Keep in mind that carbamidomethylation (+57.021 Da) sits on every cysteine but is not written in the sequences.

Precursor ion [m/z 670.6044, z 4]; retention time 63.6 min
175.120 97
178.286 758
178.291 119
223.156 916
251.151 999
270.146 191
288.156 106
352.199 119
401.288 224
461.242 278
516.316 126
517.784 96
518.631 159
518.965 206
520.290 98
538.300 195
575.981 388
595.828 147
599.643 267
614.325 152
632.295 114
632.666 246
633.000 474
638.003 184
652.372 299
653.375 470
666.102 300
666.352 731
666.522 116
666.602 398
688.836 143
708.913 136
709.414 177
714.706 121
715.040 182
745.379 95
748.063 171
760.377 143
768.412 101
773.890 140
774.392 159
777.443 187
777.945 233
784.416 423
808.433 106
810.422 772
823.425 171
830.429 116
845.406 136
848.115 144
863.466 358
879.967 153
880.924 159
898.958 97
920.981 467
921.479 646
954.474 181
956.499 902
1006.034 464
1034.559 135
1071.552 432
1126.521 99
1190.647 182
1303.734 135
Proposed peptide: HITSVMVADGDHLLGVLHMHDLLR 99%
PTMs: none | Chemical formula: C117H191N35O33S2 | Calculated mass: 2678.3785 Da | Error: +3.7 ppm | Explained intensity: 88% | Cleavages seen: 20 of 23 | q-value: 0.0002 | From protein: Arabinose 5-phosphate isomerase KdsD (kdsD, Q8X9J0) | Position in protein: 301-324 | Species: Escherichia coli | Order taken from the database: S4-V5, G10-D11
Ions assigned: 175.120 y1 +R | 401.288 y3 +LL | 516.316 y4 +D | 653.375 y5 +H | 784.416 y6 +M | 921.479 y7 +H | 461.242 y7^2+ | 1034.559 y8 +L | 517.784 y8^2+ | 1190.647 y10 +GV | 595.828 y10^2+ | 1303.734 y11 +L | 652.372 y11^2+ | 708.913 y12^2+ +L | 777.443 y13^2+ +H | 518.631 y13^3+ | 863.466 y15^2+ +GD | 575.981 y15^3+ | 920.981 y16^2+ +D | 614.325 y16^3+ | 956.499 y17^2+ +A | 638.003 y17^3+ | 1006.034 y18^2+ +V | 1071.552 y19^2+ +M | 714.706 y19^3+ | 810.422 y22^3+ +TSV | 848.115 y23^3+ +I | 251.151 b2 +HI | 352.199 b3 +T | 538.300 b5 +SV | 768.412 b7 +MV | 954.474 b9 +AD | 1126.521 b11 +GD | 632.295 b12^2+ +H | 688.836 b13^2+ +L | 745.379 b14^2+ +L | 773.890 b15^2+ +G | 823.425 b16^2+ +V | 879.967 b17^2+ +L | 632.666 b18^3+ +H | 760.377 b21^3+ +MHD | 520.290 b5-H2O | 223.156 a2 | 666.102 p-H2O^4+ | 666.352 p-NH3^4+ | 270.146 internal TSV-H2O | 288.156 internal TSV | 518.965 y13^3+ 13C | 633.000 b18^3+ 13C | 666.602 p-NH3^4+ 13C | 709.414 y12^2+ 13C | 715.040 y19^3+ 13C | 774.392 b15^2+ 13C | 777.945 y13^2+ 13C

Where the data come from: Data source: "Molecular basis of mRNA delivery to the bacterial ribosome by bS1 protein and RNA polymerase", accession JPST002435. Derived from Escherichia coli. The sample: fraction: peptide SEC fraction 7. Cleaved with trypsin. Fragmentation was carried out by HCD, with Orbitrap Fusion Lumos as the instrument.